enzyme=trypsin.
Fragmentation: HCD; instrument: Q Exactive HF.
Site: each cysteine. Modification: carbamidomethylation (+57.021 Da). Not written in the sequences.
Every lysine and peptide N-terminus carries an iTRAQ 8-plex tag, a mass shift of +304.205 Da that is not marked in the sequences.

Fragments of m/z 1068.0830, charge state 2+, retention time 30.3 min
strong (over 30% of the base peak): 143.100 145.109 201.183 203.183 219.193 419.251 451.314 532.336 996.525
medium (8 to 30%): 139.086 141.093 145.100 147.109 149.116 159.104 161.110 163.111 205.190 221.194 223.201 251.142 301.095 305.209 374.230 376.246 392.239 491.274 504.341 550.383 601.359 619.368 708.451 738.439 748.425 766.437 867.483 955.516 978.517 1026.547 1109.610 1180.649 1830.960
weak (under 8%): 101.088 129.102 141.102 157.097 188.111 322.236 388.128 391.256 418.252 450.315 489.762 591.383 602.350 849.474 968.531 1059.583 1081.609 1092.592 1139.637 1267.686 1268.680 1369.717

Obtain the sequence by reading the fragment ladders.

The precursor is at m/z 1068.0830, its charge is 2+, and its neutral mass is 2134.151 Da.

y ions, from the C-terminus, starting at water plus a proton (19.018):
y1 451.314: +432.296 = K(+304.21)
y2 550.383: +99.069 = V
y4 708.451: +158.068 = possibly A + S, or G + T (order not shown)
y6 955.516: +247.065 = possibly C(+57.02) + S (order not shown)
y7 1026.547: +71.031 = A
y8 1139.637: +113.090 = L/I
y9 1268.680: +129.043 = E
y10 1369.717: +101.037 = T
From the last y ion up to MH+: 765.44 = a gap (residues unknown)

Series: b; read from: N-terminus; start: a proton (1.007):
b1 419.251: +418.244 = N with the terminal +304.21
b2 532.336: +113.085 = L/I
b3 619.368: +87.032 = S
b4 766.437: +147.069 = F
b5 867.483: +101.046 = T
b6 996.525: +129.042 = E
b7 1109.610: +113.085 = L/I
b8 1180.649: +71.039 = A
b9 1267.686: +87.037 = S

Between the cleavages of b 1267.686 and y 708.451, by the precursor mass: 160.03 = C(+57.02)

That gives NLSFTELASC(158.068 Da)VK; these steps do not settle the rest. Any L could be I.

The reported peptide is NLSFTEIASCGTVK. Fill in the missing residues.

158.068 Da is GT, whose residues add up to 158.069.
Peptide mass: 2134.155 Da (calculated).

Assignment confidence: firm, 99%
Annotation:
mz,ion
305.21,cleaved tag
391.26,a1
419.25,b1
451.31,y1
504.34,a2
532.34,b2
550.38,y2
591.38,a3
601.36,b3-H2O
602.35,b3-NH3
619.37,b3
708.45,y4
738.44,a4
748.43,b4-H2O
766.44,b4
849.47,b5-H2O
867.48,b5
955.52,y6
968.53,a6
978.52,b6-H2O
996.53,b6
1026.55,y7
1059.58,precursor-NH3 2+
1081.61,a7
1092.59,b7-NH3
1109.61,b7
1139.64,y8
1180.65,b8
1267.69,b9
1268.68,y9
1369.72,y10